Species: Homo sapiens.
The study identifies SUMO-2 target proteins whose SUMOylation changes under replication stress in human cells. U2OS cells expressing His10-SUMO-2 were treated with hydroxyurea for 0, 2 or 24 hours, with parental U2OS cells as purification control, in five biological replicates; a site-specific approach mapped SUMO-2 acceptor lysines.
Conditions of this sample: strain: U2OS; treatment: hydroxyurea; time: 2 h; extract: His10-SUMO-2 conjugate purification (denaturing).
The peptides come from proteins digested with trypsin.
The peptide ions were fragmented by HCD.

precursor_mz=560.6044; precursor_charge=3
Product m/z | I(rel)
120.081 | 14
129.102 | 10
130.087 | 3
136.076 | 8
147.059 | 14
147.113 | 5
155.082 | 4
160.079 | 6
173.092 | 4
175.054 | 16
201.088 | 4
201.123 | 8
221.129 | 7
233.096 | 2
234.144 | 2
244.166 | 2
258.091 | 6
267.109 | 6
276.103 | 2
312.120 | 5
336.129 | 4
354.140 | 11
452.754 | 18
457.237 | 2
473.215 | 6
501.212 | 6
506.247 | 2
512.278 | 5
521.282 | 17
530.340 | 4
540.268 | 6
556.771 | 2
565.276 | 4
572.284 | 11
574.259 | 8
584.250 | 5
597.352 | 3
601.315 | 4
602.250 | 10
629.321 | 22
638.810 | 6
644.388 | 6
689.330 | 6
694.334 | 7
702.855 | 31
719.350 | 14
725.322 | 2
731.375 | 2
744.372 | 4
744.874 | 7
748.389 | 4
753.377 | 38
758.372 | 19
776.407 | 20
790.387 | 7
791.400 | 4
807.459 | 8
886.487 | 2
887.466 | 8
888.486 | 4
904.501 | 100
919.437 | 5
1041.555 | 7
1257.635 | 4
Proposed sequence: (carb)-MTFSEHPYNNLRK
Posterior probability: 0.99
Modified residues: carbamylation on the N-terminus; Molecular formula: C73H110N22O22S; Mass error: +1.7 ppm; Intensity explained: 65%
Annotated peaks:
120.081 F immonium
129.102 y1-H2O
130.087 y1-NH3
136.076 Y immonium
147.059 a1
147.113 y1
175.054 b1
258.091 b2-H2O
267.109 int(EH)
276.103 b2
336.129 int(SEH-H2O)
354.140 int(SEH)
452.754 y7 2+
501.212 int(FSEH)
521.282 y8 2+
530.340 y4
629.321 y10 2+
644.388 y5
694.334 y11-NH3 2+
702.855 y11 2+
744.372 y12-H2O 2+
744.874 y12-NH3 2+
753.377 y12 2+
807.459 y6
887.466 y7-NH3
904.501 y7
1041.555 y8
1257.635 y10